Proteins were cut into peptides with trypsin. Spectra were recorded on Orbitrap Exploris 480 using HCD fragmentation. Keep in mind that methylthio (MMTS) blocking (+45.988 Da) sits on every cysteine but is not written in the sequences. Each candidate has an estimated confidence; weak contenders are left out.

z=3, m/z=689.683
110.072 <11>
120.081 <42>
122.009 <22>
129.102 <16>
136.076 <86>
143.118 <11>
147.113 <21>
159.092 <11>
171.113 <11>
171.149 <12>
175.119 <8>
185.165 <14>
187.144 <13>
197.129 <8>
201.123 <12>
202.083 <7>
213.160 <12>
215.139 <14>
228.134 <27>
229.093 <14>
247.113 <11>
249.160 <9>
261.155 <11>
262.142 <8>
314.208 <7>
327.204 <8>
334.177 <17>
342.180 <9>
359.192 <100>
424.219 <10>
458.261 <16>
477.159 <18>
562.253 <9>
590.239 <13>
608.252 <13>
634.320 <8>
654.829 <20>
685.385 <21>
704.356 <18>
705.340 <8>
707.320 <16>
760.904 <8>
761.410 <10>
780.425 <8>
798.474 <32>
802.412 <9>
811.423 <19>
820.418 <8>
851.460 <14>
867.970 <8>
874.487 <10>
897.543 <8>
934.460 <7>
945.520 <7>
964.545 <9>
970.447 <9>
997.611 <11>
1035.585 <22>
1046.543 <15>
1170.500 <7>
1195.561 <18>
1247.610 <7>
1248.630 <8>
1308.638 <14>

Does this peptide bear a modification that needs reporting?
No modifications to list.

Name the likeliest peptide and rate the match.
ESYDIVISNCVINLVPDK [0.90]

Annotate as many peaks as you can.
  147.11 y(1)
  262.14 y(2)
  359.19 y(3)
  458.26 y(4)
  685.39 y(6)
  798.47 y(7)
  897.54 y(8)
  1046.54 y(9)
  1247.61 y(11)
  608.25 b(5)
  707.32 b(6)
  820.42 b(7)
  1170.50 b(10)
  129.10 y(1)-H2O
  477.16 b(4)-H2O
  590.24 b(5)-H2O
  802.41 b(7)-H2O
  185.17 IV-CO internal
  197.13 VP internal
  201.12 IS internal
  202.08 SN internal
  213.16 IV internal
  228.13 IN internal
  327.20 VIN internal
  136.08 imm. Y

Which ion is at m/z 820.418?
Ion b(7) is the peak at m/z 820.418: the first 7 residues (ESYDIVI), charge 1+.

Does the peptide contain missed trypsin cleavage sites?
No missed sites.